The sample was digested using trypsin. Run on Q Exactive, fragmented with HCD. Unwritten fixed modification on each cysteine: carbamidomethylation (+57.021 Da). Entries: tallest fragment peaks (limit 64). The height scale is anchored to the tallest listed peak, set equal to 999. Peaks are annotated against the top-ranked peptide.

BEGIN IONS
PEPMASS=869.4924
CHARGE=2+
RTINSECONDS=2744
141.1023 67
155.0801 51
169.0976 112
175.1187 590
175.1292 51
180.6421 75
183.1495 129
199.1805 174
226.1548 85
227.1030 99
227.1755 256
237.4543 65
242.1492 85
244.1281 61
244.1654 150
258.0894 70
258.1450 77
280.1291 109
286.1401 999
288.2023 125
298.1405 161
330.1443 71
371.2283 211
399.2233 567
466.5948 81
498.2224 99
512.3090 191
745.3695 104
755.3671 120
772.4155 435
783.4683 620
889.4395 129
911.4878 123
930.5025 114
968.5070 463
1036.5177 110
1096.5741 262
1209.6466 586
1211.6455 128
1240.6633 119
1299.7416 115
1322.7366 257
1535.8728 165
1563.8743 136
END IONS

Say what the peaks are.
  175.1187 y1
  288.2023 y2
  772.4155 y6
  783.4683 y13^2
  286.1401 b3
  399.2233 b4
  512.3090 b5
  1563.8743 b14
  911.4878 y7-NH3
  968.5070 y8-NH3
  1096.5741 y9-NH3
  1209.6466 y10-NH3
  1322.7366 y11-NH3
  258.1450 a3
  371.2283 a4
  1535.8728 a14
  199.1805 internal IL-CO
  227.1755 internal IL
  242.1492 internal LQ
  258.0894 internal PC

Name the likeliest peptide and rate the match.
  GDILILQGRPCQVIR, firm

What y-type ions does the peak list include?
y1, y2, y6 and y13.

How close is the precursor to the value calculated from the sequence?
Calculated m/z 869.4933 implies an error of -1.0 ppm.